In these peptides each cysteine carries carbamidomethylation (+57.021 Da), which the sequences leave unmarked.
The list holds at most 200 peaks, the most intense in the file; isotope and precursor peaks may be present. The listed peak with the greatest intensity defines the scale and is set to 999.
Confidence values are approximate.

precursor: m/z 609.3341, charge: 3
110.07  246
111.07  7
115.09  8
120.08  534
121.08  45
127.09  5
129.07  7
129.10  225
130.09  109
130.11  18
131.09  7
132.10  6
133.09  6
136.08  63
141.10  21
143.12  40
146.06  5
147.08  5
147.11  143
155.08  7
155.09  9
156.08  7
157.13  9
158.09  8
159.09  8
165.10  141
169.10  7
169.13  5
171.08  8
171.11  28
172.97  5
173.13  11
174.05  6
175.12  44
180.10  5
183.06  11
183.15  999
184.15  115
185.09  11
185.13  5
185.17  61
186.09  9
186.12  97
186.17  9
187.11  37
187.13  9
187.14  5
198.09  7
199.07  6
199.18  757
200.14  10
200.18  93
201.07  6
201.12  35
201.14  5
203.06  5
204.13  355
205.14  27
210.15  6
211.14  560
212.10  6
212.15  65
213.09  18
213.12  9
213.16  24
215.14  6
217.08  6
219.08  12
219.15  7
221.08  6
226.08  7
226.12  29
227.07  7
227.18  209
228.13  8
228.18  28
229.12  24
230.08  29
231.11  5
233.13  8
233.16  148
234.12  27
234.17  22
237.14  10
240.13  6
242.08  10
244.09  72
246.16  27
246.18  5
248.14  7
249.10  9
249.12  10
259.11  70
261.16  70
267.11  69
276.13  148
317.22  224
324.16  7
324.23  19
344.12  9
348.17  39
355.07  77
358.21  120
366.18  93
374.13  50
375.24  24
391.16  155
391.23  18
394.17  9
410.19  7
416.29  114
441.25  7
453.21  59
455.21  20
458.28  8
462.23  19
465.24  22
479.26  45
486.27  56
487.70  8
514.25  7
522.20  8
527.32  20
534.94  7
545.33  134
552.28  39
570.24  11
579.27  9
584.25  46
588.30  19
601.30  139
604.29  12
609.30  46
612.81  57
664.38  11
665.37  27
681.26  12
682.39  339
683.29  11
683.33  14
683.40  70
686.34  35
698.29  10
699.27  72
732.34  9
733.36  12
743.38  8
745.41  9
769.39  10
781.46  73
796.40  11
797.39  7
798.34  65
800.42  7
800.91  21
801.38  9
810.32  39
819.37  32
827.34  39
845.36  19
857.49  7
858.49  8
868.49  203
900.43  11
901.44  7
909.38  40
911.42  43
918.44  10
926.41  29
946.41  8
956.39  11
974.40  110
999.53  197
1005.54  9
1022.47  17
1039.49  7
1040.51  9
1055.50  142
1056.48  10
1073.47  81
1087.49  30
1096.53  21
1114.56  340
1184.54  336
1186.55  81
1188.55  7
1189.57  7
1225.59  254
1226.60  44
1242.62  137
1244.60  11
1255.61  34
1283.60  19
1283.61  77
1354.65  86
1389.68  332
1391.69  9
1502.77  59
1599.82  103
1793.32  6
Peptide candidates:
- ILPLFQDMSVHEVLGK, 99%
Mods: none; Observed mass: 1824.980 Da; Residues the ladder does not order: none
Fragment matches: 110.07 Imm-H | 111.07 Imm-H iso1 | 120.08 Imm-F | 121.08 Imm-F iso1 | 129.10 y1-H2O | 130.09 y1-NH3 | 130.11 y1-H2O iso1 | 131.09 y1-NH3 iso1 | 143.12 internal LG-CO | 147.11 y1 | 171.11 internal LG | 183.15 internal LP-CO | 184.15 internal LP-CO iso1 | 185.17 internal VL-CO | 186.12 y2-H2O | 186.17 internal VL-CO iso1 | 187.11 y2-NH3 | 187.13 y2-H2O iso1 | 199.18 a2 | 200.18 a2 iso1 | 201.07 internal MS-H2O | 201.12 internal EV-CO | 204.13 y2 | 205.14 y2 iso1 | 211.14 internal LP | 212.15 internal LP iso1 | 213.16 internal VL | 219.08 internal MS | 227.18 b2 | 228.18 b2 iso1 | 229.12 internal EV | 233.16 internal LF-CO | 234.17 internal LF-CO iso1 | 237.14 internal VH | 244.09 internal QD | 248.14 internal FQ-CO | 249.10 internal HE-H2O | 261.16 internal LF | 267.11 internal HE | 276.13 internal FQ | 317.22 y3 | 324.16 internal SVH | 324.23 b3 | 348.17 internal VHE-H2O | 358.21 internal PLF | 366.18 internal VHE | 391.16 internal FQD | 391.23 y7²⁺ | 416.29 y4 | 453.21 internal SVHE | 455.21 internal MSVH | 465.24 internal VHEV | 479.26 internal HEVL | 486.27 internal PLFQ | 527.32 y5-H2O | 545.33 y5 | 601.30 internal PLFQD | 612.81 y11-H2O²⁺ | 664.38 y6-H2O | 665.37 y6-NH3 | 682.39 y6 | 686.34 y12-H2O²⁺ | 732.34 internal PLFQDM | 743.38 y13-NH3²⁺ | 781.46 y7 | 800.42 y14²⁺ | 868.49 y8 | 999.53 y9 | 1114.56 y10 | 1225.59 y11-NH3 | 1226.60 y11-NH3 iso1 | 1242.62 y11 | 1389.68 y12 | 1502.77 y13 | 1599.82 y14

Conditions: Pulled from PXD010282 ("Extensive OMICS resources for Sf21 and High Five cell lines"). Species listed for the study: Spodoptera frugiperda and Trichoplusia ni. Conditions of this sample: strain: Sf21; material: cells; extract: tryptic peptides, high pH reversed-phase prefractionated; method: MaxQuant Andromeda peak list, HCD FTMS. Proteins were digested with trypsin. The peak lists were processed by MaxQuant, which moves fragments of known charge to their 1+ m/z.